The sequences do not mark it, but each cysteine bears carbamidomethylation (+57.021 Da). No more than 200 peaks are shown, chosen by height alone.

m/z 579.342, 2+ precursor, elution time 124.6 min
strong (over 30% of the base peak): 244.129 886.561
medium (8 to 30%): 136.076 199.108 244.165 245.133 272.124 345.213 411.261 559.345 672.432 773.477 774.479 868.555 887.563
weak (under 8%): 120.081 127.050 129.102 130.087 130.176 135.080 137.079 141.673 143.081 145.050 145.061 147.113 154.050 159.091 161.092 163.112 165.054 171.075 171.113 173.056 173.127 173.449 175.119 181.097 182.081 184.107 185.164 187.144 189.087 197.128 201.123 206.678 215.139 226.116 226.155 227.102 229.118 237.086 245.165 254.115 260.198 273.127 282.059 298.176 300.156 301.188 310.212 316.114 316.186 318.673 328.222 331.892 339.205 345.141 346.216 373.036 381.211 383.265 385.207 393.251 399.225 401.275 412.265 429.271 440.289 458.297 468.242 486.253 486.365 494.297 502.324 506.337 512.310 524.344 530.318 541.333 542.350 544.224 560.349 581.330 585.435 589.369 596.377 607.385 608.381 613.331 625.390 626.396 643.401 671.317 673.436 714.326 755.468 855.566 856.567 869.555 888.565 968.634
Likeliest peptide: LDEKLGILEK
Conf.: 90%
Modifications: none; Molecular formula: C52H92N12O17; Intensity explained: 9%; Bonds covered: 5 of 9; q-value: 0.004; From protein: Protein PRRC2C (PRRC2C, Q9Y520); Protein's organism: Homo sapiens
Ions assigned: 559.345 [y5], 672.432 [y6], 468.242 [b4-18], 147.113 [y1], 129.102 [y1-18], 486.253 [b4], 673.436 [y6 13C], 560.349 [y5 13C], 502.324 [y4], 201.123 [a2], 581.330 [b5-18], 541.333 [y5-18], 229.118 [b2], 130.087 [y1-17]

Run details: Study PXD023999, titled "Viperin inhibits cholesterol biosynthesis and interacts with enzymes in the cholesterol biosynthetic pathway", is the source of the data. This one is from Homo sapiens. Sample details: strain: HEK293T; material: cells; genotype: 3x-FLAG empty vector; treatment: anti-FLAG pull-down; extract: anti-FLAG immunoprecipitation. The digesting enzyme was trypsin. Instrument = Orbitrap Fusion; fragmentation = HCD.